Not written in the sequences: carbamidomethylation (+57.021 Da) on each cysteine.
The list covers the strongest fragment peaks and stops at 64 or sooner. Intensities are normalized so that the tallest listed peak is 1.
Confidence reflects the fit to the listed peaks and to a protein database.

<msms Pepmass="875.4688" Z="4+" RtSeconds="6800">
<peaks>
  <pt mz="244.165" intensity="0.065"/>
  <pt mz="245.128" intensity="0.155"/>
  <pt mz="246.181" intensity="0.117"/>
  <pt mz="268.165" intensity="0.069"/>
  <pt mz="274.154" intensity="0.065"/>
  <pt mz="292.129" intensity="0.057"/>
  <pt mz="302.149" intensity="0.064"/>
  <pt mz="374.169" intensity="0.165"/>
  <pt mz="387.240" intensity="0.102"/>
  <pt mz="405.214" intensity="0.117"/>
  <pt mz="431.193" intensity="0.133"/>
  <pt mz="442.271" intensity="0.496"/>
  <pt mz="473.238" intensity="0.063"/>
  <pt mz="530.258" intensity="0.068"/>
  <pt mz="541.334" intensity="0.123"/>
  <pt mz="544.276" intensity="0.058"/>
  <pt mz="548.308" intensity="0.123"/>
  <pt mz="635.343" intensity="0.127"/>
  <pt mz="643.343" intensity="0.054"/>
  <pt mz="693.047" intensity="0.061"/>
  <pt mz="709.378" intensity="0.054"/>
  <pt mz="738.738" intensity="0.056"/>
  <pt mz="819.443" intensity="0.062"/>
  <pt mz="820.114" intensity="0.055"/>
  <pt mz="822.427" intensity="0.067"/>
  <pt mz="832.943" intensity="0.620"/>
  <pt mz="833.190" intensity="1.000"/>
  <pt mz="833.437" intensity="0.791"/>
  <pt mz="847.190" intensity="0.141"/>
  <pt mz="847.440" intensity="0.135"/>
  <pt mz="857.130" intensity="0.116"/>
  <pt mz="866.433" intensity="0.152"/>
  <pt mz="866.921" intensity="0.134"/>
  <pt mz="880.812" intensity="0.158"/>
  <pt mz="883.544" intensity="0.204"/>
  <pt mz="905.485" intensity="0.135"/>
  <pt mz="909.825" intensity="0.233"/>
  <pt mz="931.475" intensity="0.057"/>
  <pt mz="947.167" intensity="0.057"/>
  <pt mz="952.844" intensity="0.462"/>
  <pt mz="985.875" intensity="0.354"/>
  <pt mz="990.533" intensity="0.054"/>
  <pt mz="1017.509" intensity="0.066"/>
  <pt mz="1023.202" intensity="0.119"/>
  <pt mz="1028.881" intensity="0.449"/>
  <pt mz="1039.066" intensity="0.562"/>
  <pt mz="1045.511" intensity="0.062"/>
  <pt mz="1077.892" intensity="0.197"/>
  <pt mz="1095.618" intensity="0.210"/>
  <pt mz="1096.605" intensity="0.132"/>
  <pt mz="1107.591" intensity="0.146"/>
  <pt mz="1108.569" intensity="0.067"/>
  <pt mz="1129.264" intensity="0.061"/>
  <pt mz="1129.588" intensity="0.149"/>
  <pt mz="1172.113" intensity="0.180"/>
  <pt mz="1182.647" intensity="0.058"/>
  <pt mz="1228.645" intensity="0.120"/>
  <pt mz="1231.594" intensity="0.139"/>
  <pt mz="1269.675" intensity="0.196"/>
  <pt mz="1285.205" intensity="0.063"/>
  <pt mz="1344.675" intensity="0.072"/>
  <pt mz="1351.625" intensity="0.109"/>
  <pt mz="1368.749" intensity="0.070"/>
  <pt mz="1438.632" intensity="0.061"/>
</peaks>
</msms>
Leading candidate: IGPFEVESALIEHPAVAEAAVVSSPDPVRGEVVK
Reliability: confident
Runners-up: none in contention
Chemical formula: C157H252N40O50; Calculated monoisotopic mass: 3497.8406 Da; Explained intensity: 80%; Bond coverage: 21 of 33; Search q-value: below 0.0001; Protein match: medium-chain acyl-CoA ligase (NEMVEDRAFT_v1g182669, A7RW67); Species: Nematostella vectensis; Order not shown by the fragments: A15-V16, A17-V21, P25-D26, P27-V32, V33-K34
Assignments: {"int(PF)": 245.128, "y2": 246.181, "b3": 268.165, "int(GPF)": 302.149, "int(PFE)": 374.169, "int(GPFE)": 431.193, "y8(2+)": 442.271, "int(PFEV)": 473.238, "b5": 544.276, "y10(2+)": 548.308, "y12(2+)": 635.343, "b6": 643.343, "y21(3+)": 693.047, "y22(3+)": 738.738, "y24(3+)": 819.443, "y32(4+)": 832.943, "y32(4+)+i": 833.190, "y32(4+)+2i": 833.437, "y33(4+)": 847.190, "y33(4+)+i": 847.440, "y25(3+)": 857.130, "y26(3+)": 880.812, "y8": 883.544, "y18(2+)": 905.485, "y27(3+)": 909.825, "y28(3+)": 952.844, "y29(3+)": 985.875, "y20(2+)": 990.533, "y30(3+)": 1028.881, "y21(2+)": 1039.066, "y31(3+)": 1077.892, "y10": 1095.618, "y22(2+)": 1107.591, "y33(3+)": 1129.264, "y23(2+)": 1172.113, "y11": 1182.647, "y24(2+)": 1228.645, "y12": 1269.675, "y25(2+)": 1285.205, "y13": 1368.749}

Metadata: The sample is from Nematostella vectensis. Enzyme: trypsin. Instrument and fragmentation method: Q Exactive, HCD.